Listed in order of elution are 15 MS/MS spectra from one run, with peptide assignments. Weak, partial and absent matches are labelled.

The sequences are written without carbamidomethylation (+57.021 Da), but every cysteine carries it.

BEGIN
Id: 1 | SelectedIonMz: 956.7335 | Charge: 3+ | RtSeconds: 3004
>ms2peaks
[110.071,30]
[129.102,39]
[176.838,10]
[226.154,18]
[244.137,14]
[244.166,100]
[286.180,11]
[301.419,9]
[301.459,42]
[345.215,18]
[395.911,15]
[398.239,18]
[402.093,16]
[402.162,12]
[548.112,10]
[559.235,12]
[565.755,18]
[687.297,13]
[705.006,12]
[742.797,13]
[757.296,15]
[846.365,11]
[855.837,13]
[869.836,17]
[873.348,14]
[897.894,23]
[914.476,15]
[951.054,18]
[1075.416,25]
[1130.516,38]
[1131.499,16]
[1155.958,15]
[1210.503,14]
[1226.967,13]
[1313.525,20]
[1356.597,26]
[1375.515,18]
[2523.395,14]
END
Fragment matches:
- y(2), 244.166
- y(3), 345.215
- y(11), 1130.516
- y(11)²⁺, 565.755
- y(13), 1356.597
- b(5), 559.235
- b(7), 687.297
- b(9), 873.348
- b(11), 1075.416
- b(15), 1375.515
- b(18)²⁺, 869.836
- b(25)²⁺, 1226.967
- y(1)-H2O, 129.102
- y(2)-H2O, 226.154
- y(4)-H2O, 398.239
- p-NH3³⁺, 951.054
- H immonium, 110.071
Peptide: KDEGEGAGESDGAGDHPEPGQEMGDATPK
Posterior probability: 0.90
Intensity explained: 58% | Stretches of unproven order: K1-E5, G6-A7, G8-E9, S10-D11, G12-D15, P17-E18, P19-D25, P28-K29

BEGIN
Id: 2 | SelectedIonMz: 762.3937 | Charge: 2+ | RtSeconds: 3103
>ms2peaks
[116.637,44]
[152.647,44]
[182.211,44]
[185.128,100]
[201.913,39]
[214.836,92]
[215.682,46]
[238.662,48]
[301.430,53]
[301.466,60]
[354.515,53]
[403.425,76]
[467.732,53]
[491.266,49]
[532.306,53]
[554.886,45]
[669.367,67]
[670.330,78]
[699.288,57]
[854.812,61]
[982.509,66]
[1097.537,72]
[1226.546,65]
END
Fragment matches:
- y(6), 532.306
- y(7), 669.367
- y(10), 982.509
- y(11), 1097.537
- y(13)²⁺, 670.330
- b(2), 185.128
Peptide: IAIEDGQQHSLGGAK
Posterior probability: 0.90
Intensity explained: 32% | Stretches of unproven order: I1-A2, I3-E4, G6-Q8, S10-K15

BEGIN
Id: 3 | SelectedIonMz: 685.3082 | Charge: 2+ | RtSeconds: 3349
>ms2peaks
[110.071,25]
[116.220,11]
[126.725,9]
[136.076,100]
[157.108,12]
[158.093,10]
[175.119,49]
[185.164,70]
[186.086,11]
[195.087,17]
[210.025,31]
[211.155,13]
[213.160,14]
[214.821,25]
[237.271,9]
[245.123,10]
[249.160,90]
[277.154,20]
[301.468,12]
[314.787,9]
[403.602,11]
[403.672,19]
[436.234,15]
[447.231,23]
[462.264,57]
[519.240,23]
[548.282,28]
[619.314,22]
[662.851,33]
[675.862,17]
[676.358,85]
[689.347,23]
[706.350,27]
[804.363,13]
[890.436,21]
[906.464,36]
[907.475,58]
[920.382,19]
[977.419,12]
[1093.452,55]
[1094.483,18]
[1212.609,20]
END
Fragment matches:
- y(4), 519.240
- y(6), 689.347
- y(7), 804.363
- y(10), 1093.452
- b(2), 277.154
- b(10), 1094.483
- a(2), 249.160
- Y immonium, 136.076
Peptide: LYSSDDGLNEEK
Posterior probability: 0.90
Intensity explained: 29% | Stretches of unproven order: L1-Y2, S3-D5, G7-L8, N9-E10, E11-K12

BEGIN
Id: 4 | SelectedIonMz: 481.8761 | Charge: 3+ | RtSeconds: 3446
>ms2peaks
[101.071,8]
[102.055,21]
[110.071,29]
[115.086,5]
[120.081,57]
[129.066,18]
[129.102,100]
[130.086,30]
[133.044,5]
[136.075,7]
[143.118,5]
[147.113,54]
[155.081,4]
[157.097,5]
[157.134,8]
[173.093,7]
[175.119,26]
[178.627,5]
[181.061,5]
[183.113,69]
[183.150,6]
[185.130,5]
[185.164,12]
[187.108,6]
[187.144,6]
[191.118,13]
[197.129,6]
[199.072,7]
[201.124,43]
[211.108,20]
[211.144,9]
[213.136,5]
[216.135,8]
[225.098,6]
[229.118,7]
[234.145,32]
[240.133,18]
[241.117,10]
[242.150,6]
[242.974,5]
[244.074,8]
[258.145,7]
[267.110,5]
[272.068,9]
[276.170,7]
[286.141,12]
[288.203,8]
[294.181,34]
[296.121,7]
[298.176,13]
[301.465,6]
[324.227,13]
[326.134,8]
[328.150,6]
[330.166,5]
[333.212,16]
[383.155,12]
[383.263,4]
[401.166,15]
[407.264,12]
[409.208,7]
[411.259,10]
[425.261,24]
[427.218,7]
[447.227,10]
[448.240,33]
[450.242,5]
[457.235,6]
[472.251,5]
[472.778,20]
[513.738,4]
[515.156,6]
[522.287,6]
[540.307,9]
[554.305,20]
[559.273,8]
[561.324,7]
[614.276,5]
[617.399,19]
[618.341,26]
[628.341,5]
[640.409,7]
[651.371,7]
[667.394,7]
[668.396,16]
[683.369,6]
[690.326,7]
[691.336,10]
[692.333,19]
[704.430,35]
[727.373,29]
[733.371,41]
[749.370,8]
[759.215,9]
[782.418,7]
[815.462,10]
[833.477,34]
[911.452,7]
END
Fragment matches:
- y(1), 175.119
- y(2), 288.203
- y(3), 425.261
- y(3)²⁺, 213.136
- y(4), 554.305
- y(5), 667.394
- y(6), 782.418
- y(7), 911.452
- y(8)²⁺, 513.738
- y(7)-H2O²⁺, 447.227
- b(2)-NH3, 272.068
- b(4)-H2O, 515.156
- b(6)-H2O, 759.215
- a(1), 101.071
- E immonium, 102.055
- H immonium, 110.071
- C(cam) immonium, 133.044
Peptide: QCEDEDLEHLR
Posterior probability: 0.90
Intensity explained: 15% | Stretches of unproven order: Q1-E3
Looks chimeric with: EVDGLDVSK, 2+, precursor 481.25. Ions: y(1) 147.113, b(2) 229.118, y(2) 234.145, y(3) 333.212, b(4) 401.166, y(4) 448.240, y(5) 561.324, y(7) 733.371

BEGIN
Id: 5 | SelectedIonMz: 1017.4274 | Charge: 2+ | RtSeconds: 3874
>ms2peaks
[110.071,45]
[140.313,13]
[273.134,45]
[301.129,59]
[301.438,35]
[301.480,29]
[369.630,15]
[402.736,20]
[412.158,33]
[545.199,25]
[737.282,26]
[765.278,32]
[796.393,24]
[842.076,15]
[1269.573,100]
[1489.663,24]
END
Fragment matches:
- y(7), 796.393
- y(12), 1269.573
- y(14), 1489.663
- b(2), 301.129
- b(4), 545.199
- b(6), 765.278
- b(3)-H2O, 412.158
- a(2), 273.134
- H immonium, 110.071
Peptide: HYEDGYPSSSDNYGSLSR
Posterior probability: 0.60

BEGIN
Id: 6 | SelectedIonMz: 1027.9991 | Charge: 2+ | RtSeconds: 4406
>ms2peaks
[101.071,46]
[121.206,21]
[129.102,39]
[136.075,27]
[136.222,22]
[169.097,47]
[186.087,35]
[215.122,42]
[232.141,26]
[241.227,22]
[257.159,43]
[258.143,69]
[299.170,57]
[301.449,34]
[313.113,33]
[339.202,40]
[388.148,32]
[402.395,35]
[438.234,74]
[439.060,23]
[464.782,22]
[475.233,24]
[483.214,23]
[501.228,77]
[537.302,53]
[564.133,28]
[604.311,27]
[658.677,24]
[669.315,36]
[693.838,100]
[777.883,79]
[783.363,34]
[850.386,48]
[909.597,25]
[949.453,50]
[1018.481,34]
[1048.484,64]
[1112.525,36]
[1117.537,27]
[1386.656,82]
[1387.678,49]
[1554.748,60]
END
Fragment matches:
- y(3), 438.234
- y(4), 537.302
- y(6), 783.363
- y(8), 1048.484
- y(11), 1386.656
- y(11)²⁺, 693.838
- y(13), 1554.748
- y(13)²⁺, 777.883
- b(3), 299.170
- b(5), 501.228
- b(7), 669.315
- y(1)-H2O, 129.102
- y(2)-H2O, 257.159
- y(2)-NH3, 258.143
- b(5)-H2O, 483.214
- PA internal, 169.097
- GQ internal, 186.087
- PLQ internal, 339.202
- PLQHQ internal, 604.311
- Q immonium, 101.071
- Y immonium, 136.075
Peptide: LGQSDPAPLQHQMDVYQK
Posterior probability: 0.90
Intensity explained: 63% | Stretches of unproven order: L1-Q3, S4-D5, P6-A7, P8-Q10, H11-Q12, M13-D14, Y16-K18

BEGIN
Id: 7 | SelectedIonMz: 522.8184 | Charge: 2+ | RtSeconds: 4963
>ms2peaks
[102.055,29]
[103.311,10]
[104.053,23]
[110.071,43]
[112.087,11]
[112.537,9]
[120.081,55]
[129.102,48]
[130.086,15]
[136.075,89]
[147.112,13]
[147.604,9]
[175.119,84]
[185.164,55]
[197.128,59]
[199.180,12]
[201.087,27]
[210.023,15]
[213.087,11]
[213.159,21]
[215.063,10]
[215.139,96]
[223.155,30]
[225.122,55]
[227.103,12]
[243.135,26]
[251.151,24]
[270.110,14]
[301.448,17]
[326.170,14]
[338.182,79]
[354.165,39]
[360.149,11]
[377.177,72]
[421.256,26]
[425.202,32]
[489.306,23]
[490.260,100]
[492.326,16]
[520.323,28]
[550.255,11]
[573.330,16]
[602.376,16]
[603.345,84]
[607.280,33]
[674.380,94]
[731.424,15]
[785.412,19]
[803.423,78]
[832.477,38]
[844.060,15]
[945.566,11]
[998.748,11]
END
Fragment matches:
- y(1), 147.112
- y(4), 489.306
- y(5), 602.376
- y(6), 731.424
- y(7), 832.477
- y(8), 945.566
- b(2), 213.159
- y(1)-H2O, 129.102
- y(1)-NH3, 130.086
- a(2), 185.164
- E immonium, 102.055
Peptide: VLTELTQLK
Posterior probability: 0.90
Intensity explained: 16% | Stretches of unproven order: T6-L8

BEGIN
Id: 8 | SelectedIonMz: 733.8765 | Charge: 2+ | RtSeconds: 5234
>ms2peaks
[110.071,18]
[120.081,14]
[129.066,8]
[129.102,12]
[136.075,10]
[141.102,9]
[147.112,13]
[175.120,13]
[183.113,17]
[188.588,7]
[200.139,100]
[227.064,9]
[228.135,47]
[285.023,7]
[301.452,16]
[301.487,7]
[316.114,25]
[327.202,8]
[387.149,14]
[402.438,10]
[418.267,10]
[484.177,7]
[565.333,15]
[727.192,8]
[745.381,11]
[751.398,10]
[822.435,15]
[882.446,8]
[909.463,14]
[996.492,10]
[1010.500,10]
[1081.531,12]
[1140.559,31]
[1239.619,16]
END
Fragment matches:
- y(1), 147.112
- y(4), 418.267
- y(5), 565.333
- y(7), 751.398
- y(8), 822.435
- y(9), 909.463
- y(10), 996.492
- y(12), 1140.559
- y(13), 1239.619
- b(2), 228.135
- b(3), 327.202
- y(1)-H2O, 129.102
- a(2), 200.139
- F immonium, 120.081
Peptide: NIVGSSSAADFSAIK
Posterior probability: 0.99
Intensity explained: 58% | Stretches of unproven order: N1-I2, G4-S5, A9-D10, S12-I14

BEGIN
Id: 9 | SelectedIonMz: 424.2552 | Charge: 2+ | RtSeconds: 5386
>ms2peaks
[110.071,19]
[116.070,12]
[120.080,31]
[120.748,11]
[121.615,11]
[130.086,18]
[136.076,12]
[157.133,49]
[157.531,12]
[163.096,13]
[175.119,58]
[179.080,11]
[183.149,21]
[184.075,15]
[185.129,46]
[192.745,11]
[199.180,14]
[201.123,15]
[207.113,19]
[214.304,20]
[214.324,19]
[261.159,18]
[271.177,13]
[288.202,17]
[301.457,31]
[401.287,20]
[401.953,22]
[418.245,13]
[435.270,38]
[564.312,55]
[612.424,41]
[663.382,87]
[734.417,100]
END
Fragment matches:
- y(1), 175.119
- y(2), 288.202
- y(3), 435.270
- y(4), 564.312
- y(5), 663.382
- y(6), 734.417
- b(2), 185.129
- y(2)-NH3, 271.177
- y(3)-NH3, 418.245
- a(2), 157.133
- FL internal, 261.159
- F immonium, 120.080
Peptide: IAVEFLR
Posterior probability: 0.99
Intensity explained: 59% | Stretches of unproven order: none

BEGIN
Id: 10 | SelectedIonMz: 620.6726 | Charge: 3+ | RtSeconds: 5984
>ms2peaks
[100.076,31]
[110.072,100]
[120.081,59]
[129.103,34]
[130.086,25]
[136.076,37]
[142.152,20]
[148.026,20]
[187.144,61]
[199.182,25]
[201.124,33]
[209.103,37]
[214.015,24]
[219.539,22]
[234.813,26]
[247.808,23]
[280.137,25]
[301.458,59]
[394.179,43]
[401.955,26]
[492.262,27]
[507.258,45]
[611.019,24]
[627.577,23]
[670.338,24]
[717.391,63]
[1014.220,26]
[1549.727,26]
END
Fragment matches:
- y(3), 394.179
- y(4), 507.258
- y(6), 717.391
- b(5), 492.262
- y(1)-H2O, 129.103
- y(1)-NH3, 130.086
- H immonium, 110.072
Peptide: VSPHAPLQELAPIICSK
Posterior probability: 0.90
Intensity explained: 34% | Stretches of unproven order: V1-A5, P6-A11, P12-I13, C15-K17

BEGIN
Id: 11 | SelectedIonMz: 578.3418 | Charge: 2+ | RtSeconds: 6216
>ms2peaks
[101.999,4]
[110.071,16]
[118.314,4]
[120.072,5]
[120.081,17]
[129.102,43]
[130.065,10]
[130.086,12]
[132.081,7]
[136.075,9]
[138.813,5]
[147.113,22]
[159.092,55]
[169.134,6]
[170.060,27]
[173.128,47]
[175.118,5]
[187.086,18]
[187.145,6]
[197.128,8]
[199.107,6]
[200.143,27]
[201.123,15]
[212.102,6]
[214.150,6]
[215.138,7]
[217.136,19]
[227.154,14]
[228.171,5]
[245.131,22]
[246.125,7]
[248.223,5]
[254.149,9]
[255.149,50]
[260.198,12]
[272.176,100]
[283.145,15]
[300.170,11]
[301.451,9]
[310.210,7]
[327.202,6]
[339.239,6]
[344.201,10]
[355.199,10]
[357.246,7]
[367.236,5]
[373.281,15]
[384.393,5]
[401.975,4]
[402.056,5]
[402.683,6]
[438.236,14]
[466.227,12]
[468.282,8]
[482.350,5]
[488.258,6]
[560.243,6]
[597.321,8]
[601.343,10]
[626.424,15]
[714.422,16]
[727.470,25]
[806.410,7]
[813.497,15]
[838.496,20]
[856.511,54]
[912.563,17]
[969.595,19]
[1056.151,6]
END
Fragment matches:
- y(1), 147.113
- y(2), 260.198
- y(3), 373.281
- y(6), 626.424
- y(7), 727.470
- y(8), 856.511
- y(9), 969.595
- b(2), 300.170
- y(1)-H2O, 129.102
- y(1)-NH3, 130.086
- y(8)-H2O, 838.496
- a(2), 272.176
- GPV internal, 254.149
- PVL internal, 310.210
- TGPV internal, 355.199
- GPVL internal, 367.236
- W immonium, 159.092
Peptide: WIETGPVLLK
Posterior probability: 0.99
Intensity explained: 43% | Stretches of unproven order: G5-V7
Looks chimeric with: MLVVLLQANR, 2+, precursor 578.85. Ions: y(1) 175.118, b(2) 245.131, b(3) 344.201, y(4) 488.258, y(5) 601.343, y(6) 714.422, y(7) 813.497, y(8) 912.563

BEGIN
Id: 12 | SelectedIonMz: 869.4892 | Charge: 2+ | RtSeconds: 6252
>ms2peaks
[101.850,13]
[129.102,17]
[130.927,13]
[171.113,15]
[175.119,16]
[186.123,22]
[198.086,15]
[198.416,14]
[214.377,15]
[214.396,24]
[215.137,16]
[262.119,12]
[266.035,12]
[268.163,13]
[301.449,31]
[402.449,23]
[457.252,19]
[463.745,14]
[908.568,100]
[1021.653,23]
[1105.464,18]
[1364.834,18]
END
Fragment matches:
- y(1), 175.119
- y(4), 457.252
- y(8), 908.568
- y(9), 1021.653
- y(12), 1364.834
- a(2), 186.123
Peptide: NVCTELLPLIKPQGR
Posterior probability: 0.90
Intensity explained: 43% | Stretches of unproven order: N1-C3, T4-L6, P8-K11, P12-G14

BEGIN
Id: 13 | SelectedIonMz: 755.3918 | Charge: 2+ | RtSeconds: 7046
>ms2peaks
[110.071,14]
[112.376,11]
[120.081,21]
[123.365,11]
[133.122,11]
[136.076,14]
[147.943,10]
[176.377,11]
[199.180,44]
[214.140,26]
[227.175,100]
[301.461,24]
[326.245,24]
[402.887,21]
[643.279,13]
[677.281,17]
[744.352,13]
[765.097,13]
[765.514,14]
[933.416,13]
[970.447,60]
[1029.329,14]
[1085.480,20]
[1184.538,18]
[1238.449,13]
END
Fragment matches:
- y(6), 744.352
- y(8), 970.447
- y(9), 1085.480
- y(10), 1184.538
- b(2), 227.175
- b(3), 326.245
- a(2), 199.180
- F immonium, 120.081
- Y immonium, 136.076
Peptide: LLVVDPETDAYFK
Posterior probability: 0.90
Intensity explained: 57% | Stretches of unproven order: P6-E7, T8-K13

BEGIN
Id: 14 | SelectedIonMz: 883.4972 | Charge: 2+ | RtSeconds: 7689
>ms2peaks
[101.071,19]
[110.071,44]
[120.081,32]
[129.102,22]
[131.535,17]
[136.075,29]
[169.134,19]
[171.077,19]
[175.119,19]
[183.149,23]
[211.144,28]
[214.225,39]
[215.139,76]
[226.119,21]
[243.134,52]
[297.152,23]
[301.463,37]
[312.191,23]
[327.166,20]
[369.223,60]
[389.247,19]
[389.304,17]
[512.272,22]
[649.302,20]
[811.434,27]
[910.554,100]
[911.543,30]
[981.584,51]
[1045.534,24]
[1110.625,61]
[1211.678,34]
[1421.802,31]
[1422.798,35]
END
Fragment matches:
- y(1), 175.119
- y(3), 369.223
- y(8), 910.554
- y(9), 981.584
- y(10), 1110.625
- y(11), 1211.678
- y(13), 1421.802
- b(3)-H2O, 226.119
- b(4)-H2O, 327.166
- a(2), 129.102
- PL-CO internal, 183.149
- PL internal, 211.144
- LT internal, 215.139
- TPL internal, 312.191
- PLTEA internal, 512.272
- F immonium, 120.081
- y(13)+i, 1422.798
Peptide: VGSTPLTEAPAFILPPR
Posterior probability: 0.90
Intensity explained: 60% | Stretches of unproven order: V1-T4, P5-L6, P10-L14

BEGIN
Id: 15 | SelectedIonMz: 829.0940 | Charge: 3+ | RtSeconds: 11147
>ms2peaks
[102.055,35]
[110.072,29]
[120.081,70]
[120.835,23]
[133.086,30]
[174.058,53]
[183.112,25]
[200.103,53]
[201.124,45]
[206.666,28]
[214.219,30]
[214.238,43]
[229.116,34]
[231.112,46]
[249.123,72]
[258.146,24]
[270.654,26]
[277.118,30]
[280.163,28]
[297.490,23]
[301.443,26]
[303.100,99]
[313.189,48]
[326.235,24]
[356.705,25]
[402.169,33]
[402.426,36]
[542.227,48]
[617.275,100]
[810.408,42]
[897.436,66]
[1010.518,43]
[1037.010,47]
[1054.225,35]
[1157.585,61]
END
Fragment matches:
- y(7), 810.408
- y(8), 897.436
- y(9), 1010.518
- y(10), 1157.585
- b(1), 174.058
- b(2), 303.100
- b(3), 402.169
- b(5)-H2O, 542.227
- VTG internal, 258.146
- E immonium, 102.055
- F immonium, 120.081
Peptide: [Acetyl]-MEVTGLSAPTVTVFISSSLNSFR
Posterior probability: 0.90
Intensity explained: 39% | Stretches of unproven order: T4-V13, S17-R23

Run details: Origin (species): Sus scrofa domesticus. Cleaved with trypsin. Mass spectrometer: Q Exactive HF. Fragmentation method: HCD.